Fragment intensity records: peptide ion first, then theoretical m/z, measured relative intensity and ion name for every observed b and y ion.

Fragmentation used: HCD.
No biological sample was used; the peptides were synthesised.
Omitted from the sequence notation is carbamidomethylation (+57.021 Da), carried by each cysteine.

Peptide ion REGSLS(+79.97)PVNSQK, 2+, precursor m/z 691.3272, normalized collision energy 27
672.367(100) <y6>
906.408(34) <b8>
476.246(32) <y4>
362.203(31) <y3>
147.113(28) <y1>
1020.451(19) <b9>
286.151(14) <b2>
543.289(13) <b5>
1235.542(13) <b11>
710.287(8) <b6>
275.171(7) <y2>
839.366(6) <y7>

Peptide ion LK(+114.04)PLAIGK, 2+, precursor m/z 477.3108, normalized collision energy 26
598.392(100) <y6>
356.229(20) <b2>
204.134(8) <y2>
420.769(8) <y7 2+>
317.218(5) <y3>
388.255(4) <y4>
637.403(4) <b5>
750.487(4) <b6>
147.113(3) <y1>
840.530(3) <y7>
501.340(1) <y5>
807.509(1) <b7>

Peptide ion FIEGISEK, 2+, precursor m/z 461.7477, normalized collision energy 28
662.336(100) <y6>
533.293(20) <y5>
261.160(17) <b2>
775.420(15) <y7>
363.187(10) <y3>
276.155(3) <y2>
147.113(2) <y1>
388.213(2) <y7 2+>
390.202(2) <b3>
476.271(2) <y4>

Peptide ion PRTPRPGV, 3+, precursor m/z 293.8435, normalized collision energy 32
304.685(100) <b5 2+>
254.161(77) <b2>
381.722(55) <b7 2+>
355.209(27) <b3>
525.314(26) <y5>
272.160(24) <y3>
353.211(21) <b6 2+>
118.086(19) <y1>
428.262(16) <y4>
452.262(7) <b4>
391.735(6) <y7 2+>
127.584(5) <b2 2+>
175.108(5) <y2>
608.363(4) <b5>
178.108(3) <b3 2+>

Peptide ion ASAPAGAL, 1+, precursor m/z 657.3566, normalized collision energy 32
428.250(100) <y5>
499.287(15) <y6>
327.166(7) <b4>
455.225(7) <b6>
260.160(6) <y3>
526.262(6) <b7>
331.198(5) <y4>
132.102(3) <y1>
398.203(3) <b5>
203.139(2) <y2>
230.114(2) <b3>

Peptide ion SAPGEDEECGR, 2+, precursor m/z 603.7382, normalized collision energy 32
524.704(100) <y9 2+>
951.347(27) <y8>
765.283(11) <y6>
1048.400(10) <y9>
650.256(9) <y5>
894.326(8) <y7>
521.214(6) <y4>
392.171(4) <y3>
159.076(3) <b2>
175.119(1) <y1>
232.140(1) <y2>
256.129(1) <b3>
560.222(1) <y10 2+>

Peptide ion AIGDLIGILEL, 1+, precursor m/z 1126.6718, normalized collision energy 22
753.451(100) <b8>
995.577(69) <b10>
866.535(59) <b9>
640.366(41) <b7>
583.345(36) <b6>
470.261(19) <b5>
657.418(13) <y6>
544.334(5) <y5>
770.502(4) <y7>
942.551(4) <y9>
357.177(3) <b4>
374.229(2) <y3>
261.145(1) <y2>
487.313(1) <y4>

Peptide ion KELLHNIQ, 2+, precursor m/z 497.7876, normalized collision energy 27
147.076(100) <y1>
368.211(85) <b6 2+>
848.499(64) <b7>
424.753(41) <b7 2+>
511.262(39) <y4>
621.372(35) <b5>
866.473(32) <y7>
260.160(23) <y2>
737.430(23) <y6>
484.313(17) <b4>
311.190(12) <b5 2+>
258.145(11) <b2>
624.346(11) <y5>
374.203(9) <y3>
371.229(8) <b3>

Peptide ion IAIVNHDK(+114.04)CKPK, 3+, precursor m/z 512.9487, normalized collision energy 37
244.166(100) <y2>
185.128(65) <b2>
570.783(42) <y8 2+>
712.377(42) <y11 2+>
513.761(41) <y7 2+>
620.317(40) <y9 2+>
676.859(38) <y10 2+>
889.456(37) <y6>
1140.558(28) <y8>
1026.515(27) <y7>
774.429(25) <y5>
147.113(15) <y1>
532.291(11) <y4>
372.261(9) <y3>
1239.626(9) <y9>